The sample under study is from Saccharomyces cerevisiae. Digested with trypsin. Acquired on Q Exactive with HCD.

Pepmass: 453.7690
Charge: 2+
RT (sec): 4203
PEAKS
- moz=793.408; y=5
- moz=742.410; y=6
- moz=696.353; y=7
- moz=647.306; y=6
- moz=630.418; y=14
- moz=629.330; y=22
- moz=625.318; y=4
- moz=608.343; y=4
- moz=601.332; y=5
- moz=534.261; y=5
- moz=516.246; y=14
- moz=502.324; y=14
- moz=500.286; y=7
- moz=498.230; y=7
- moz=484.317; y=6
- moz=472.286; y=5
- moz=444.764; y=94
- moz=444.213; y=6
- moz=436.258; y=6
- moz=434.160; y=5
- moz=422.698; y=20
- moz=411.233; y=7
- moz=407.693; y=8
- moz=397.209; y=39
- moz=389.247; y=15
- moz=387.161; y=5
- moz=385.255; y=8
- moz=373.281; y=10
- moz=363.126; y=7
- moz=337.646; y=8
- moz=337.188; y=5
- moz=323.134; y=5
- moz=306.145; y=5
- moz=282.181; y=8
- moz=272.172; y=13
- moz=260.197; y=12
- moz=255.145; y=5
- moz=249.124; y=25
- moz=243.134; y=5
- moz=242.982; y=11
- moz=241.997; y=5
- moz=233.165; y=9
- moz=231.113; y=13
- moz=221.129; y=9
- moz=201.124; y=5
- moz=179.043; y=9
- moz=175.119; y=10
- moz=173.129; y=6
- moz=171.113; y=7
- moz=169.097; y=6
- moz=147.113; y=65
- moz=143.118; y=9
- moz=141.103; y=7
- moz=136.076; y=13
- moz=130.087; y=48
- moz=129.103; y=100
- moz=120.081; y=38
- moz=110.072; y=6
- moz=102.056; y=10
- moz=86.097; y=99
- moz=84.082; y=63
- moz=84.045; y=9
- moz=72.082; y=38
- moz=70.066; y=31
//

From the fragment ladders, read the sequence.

Given a precursor m/z of 453.7690 and a charge of 2+, the neutral mass equals 905.523 Da.

y series (read from the C-terminus; start 19.018, water plus a proton):
y1 147.113: +128.095 = K
y2 260.197: +113.084 = L/I
y3 373.281: +113.084 = L/I
y4 502.324: +129.043 = E
y5 630.418: +128.094 = K
The whole peptide (MH+) lies 276.11 above the last y ion, matching a gap that could be E + F

These singly charged ions give only part of the sequence: <gap 276.11>KELLK. Each L may be isoleucine.

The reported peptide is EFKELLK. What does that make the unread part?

276.11: EF, 276.111 by calculation
Peptide mass: 905.522 Da (calculated).

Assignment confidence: confident, 99%
Assigned peaks:
  84.045 imm(E-H2O)
  84.082 imm(K-NH3)
  86.097 imm(L/I)
  102.056 a1
  120.081 imm(F)
  129.103 y1-H2O
  130.087 y1-NH3
  147.113 y1
  243.134 int(EL)
  249.124 a2
  260.197 y2
  373.281 y3
  389.247 y6++
  444.764 p-H2O++
  484.317 y4-H2O
  502.324 y4
  516.246 b4-H2O
  534.261 b4
  629.330 b5-H2O
  630.418 y5
  742.410 b6-H2O